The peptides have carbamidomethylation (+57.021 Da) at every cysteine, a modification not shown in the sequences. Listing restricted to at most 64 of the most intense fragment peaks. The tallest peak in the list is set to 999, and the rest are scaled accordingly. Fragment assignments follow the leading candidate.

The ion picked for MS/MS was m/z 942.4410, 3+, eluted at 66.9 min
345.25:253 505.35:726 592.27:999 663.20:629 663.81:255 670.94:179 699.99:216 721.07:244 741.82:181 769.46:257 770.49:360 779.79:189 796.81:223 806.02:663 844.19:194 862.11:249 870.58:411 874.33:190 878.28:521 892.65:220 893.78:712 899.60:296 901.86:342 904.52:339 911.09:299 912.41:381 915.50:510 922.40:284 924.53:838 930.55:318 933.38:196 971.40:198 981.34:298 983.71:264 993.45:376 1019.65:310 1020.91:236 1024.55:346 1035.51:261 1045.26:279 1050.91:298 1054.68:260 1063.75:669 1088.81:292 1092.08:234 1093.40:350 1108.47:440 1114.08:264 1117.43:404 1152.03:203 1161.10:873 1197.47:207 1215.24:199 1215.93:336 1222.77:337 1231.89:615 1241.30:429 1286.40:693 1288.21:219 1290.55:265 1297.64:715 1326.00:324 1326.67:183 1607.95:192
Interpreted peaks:
345.25 y3
505.35 y4
592.27 y5
663.20 y6
741.82 y13^2
769.46 b7-H2O
770.49 y14^2
796.81 y15-H2O^2
806.02 y15^2
874.33 y8-H2O or a8
892.65 y8
971.40 b9-H2O
993.45 y9
1054.68 y20-H2O^2
1063.75 y20^2
1108.47 b21-H2O^2
1114.08 y21^2
1117.43 b21^2
1152.03 b22-H2O^2
1161.10 b22^2
1197.47 b11-H2O
1241.30 b23^2
1297.64 b24^2
1326.00 b25^2
Best candidate: DIIQETSDSLLAGMDGWTTQASCIGR
Match confidence: 99%
Also possible: none in contention
Chemical formula: C117H189N33O44S2
Matched intensity: 43%
Bonds covered: 13 of 25
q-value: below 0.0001
Observed mass: 2824.301 Da
Stretches of unproven order: D1-E5, S7-L11, M14-W17, T19-Q20

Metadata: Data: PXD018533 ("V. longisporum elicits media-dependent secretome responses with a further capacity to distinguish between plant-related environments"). Sample species: Verticillium longisporum. Experimental condition: strain: Vl43; material: culture supernatant (exoproteome); medium: simulated xylem medium; time: 4 days in test medium after 4 days pre-culture. Cleavage enzyme: trypsin. Fragmentation by CID; spectra measured on LTQ Orbitrap Velos. Fragment tolerance: 0.5 m/z.